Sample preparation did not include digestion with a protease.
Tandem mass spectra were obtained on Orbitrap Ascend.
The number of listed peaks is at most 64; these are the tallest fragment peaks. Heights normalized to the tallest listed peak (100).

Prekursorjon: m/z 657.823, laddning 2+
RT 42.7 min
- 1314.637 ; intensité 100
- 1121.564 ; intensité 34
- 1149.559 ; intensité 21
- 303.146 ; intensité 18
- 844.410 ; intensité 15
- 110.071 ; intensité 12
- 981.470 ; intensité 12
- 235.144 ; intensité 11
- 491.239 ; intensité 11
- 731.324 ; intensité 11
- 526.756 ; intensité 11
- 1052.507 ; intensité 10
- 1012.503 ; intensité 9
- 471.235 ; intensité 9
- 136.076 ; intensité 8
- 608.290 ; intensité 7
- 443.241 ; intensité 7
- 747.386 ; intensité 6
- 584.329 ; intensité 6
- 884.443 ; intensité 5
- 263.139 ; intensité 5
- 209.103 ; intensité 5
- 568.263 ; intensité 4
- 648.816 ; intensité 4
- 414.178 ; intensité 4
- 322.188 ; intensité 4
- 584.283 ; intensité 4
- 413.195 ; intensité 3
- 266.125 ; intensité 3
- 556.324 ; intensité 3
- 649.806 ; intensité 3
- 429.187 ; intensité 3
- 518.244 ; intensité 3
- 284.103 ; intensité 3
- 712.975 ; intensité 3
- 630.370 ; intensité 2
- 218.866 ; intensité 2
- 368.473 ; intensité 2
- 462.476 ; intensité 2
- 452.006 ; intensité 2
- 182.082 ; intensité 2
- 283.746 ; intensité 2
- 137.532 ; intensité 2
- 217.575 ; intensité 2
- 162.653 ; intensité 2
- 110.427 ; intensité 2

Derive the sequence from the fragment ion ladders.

The precursor, m/z 657.823 with charge state 2+, has neutral mass 1313.631 Da.

y series (read from the C-terminus; start 19.018, water plus a proton):
y2 303.146: +284.128 = perhaps F + H (order unknown)
y4 568.263: +265.117 = perhaps H + Q (order unknown)
y5 731.324: +163.061 = Y
y6 844.410: +113.086 = L/I
y7 981.470: +137.060 = H
y8 1052.507: +71.037 = A
From the final y ion to the whole peptide (MH+): 262.13 = perhaps V + Y (order unknown)

b ladder (N-terminus first), start = proton (1.007):
b2 263.139: +262.132 = perhaps V + Y (order unknown)
b4 471.235: +208.096 = perhaps A + H (order unknown)
b6 747.386: +276.151 = perhaps L/I + Y (order unknown)
b7 884.443: +137.057 = H
b8 1012.503: +128.060 = Q
b9 1149.559: +137.056 = H
Subtracting water and the last b ion from MH+: 147.07 = F

Sequence with mass gaps: (262.132 Da)AHLYHQHF. L stands for leucine or isoleucine, which have the same mass.

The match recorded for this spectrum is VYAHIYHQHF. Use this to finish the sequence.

VY accounts for the 262.132 gap (calc. 262.132).
Whole peptide: calculated 1313.631 Da, measured 1313.631.

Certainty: confident, 99%
Peak assignments: 303.146 is y2+, 568.263 is y4+, 731.324 is y5+, 844.410 is y6+, 981.470 is y7+, 491.239 is y7++, 1052.507 is y8+, 526.756 is y8++, 608.290 is y9++, 263.139 is b2+, 471.235 is b4+, 747.386 is b6+, 884.443 is b7+, 1012.503 is b8+, 1149.559 is b9+, 413.195 is y3-H2O+, 414.178 is y3-NH3+, 518.244 is y8-NH3++, 235.144 is a2+, 443.241 is a4+, 1121.564 is a9+, 648.816 is parent-H2O++, 1314.637 is parent+, 209.103 is AH internal, 266.125 is HQ internal, 322.188 is AHI internal, 429.187 is YHQ internal, 110.071 is H immonium, 136.076 is Y immonium